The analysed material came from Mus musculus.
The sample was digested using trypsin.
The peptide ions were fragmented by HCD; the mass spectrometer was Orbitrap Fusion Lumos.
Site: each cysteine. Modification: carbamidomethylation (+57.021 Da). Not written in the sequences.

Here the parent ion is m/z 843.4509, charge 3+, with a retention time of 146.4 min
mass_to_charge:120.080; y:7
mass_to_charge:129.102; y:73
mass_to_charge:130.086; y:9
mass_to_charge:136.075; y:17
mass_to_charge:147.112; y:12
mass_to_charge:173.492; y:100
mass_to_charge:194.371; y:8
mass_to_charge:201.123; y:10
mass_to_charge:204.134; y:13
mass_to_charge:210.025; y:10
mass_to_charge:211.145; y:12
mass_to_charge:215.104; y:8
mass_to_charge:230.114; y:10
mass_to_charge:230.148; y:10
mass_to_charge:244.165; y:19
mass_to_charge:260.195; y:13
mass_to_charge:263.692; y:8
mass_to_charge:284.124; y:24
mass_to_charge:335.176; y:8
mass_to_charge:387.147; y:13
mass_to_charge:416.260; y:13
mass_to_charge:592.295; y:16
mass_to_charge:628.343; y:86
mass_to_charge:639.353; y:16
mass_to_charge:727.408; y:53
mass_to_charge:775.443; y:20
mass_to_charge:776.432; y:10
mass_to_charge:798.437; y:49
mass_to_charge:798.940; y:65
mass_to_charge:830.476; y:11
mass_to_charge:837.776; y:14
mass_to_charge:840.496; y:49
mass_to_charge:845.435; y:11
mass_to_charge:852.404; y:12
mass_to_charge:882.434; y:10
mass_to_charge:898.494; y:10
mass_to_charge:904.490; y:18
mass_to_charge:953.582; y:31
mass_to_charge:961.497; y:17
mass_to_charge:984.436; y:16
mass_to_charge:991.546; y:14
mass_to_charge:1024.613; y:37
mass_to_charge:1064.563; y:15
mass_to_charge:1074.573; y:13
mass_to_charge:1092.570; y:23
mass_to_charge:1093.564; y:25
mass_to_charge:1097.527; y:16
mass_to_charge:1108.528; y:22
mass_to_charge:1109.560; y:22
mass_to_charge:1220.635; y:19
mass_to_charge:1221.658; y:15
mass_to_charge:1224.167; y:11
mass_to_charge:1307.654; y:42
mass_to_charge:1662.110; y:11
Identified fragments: 416.26 [y3], 628.34 [y5], 727.41 [y6], 840.50 [y7], 953.58 [y8], 1024.61 [y9], 775.44 [y14^2+], 639.35 [b7], 1108.53 [b11], 1220.64 [y23-17^2+], 837.78 [precursor-17^3+], 284.12 [int. PDA]
Top hit: AGVKPDAPDQEPEGLALLVPDIQR
Probability correct: 90%
Calculated mass: 2527.3282 Da | Share of listed intensity explained: 32% | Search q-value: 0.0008 | Source protein: Dual E2 ubiquitin-conjugating enzyme/E3 ubiquitin-protein ligase BIRC6 (Birc6, O88738) | Species: Mus musculus | Order not fixed by the main ion series: A1-A7, P8-Q10, P12-L15, P20-D21, I22-R24
Likely co-fragmented peptide: RIQTYLESTKPIIDLYEEMGK/3 at m/z 843.11, with 147.11 [y1], 204.13 [y2], 335.18 [y3], 904.49 [b7], 984.44 [y8], 1092.57 [b9], 1097.53 [y9], 1307.65 [y11]